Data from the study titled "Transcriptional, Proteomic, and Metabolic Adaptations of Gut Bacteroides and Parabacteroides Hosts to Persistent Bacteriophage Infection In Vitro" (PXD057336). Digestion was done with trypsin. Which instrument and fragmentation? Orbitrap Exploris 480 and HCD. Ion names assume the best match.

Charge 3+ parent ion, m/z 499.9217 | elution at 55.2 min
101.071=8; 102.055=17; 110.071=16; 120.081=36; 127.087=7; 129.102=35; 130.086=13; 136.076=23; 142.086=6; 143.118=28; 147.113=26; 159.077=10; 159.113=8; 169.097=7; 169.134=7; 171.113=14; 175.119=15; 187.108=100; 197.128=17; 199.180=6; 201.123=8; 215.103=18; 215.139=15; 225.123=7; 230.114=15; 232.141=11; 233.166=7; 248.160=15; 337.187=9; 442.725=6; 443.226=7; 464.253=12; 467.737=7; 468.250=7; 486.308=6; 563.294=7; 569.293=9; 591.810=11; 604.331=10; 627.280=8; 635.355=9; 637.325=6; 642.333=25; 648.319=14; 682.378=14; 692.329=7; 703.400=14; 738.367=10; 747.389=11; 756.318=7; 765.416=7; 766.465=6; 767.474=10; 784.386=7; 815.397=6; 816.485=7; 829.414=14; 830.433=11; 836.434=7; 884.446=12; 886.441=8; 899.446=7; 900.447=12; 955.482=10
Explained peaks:
102.055,E immonium
110.071,H immonium
129.102,y(1)-H2O
130.086,y(1)-NH3
147.113,y(1)
187.108,a(2)
215.103,b(2)
230.114,int. TGA
248.160,y(2)
442.725,y(8) 2+
443.226,y(8) 2+ isotope
563.294,y(11) 2+
591.810,y(12) 2+
642.333,y(13) 2+
648.319,y(6)
747.389,y(7)
884.446,y(8)
955.482,y(9)
Peptide call: DVTGAVAHVGDEVTK
Certainty: 0.99
Modifications: none
Molecular formula: C63H104N18O24
Theoretical neutral mass: 1496.7471 Da
Precursor mass error: -2.5 ppm
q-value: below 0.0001
Observed mass: 1496.743 Da
Residues the ladder does not order: D1-V2, A5-V6, G10-V13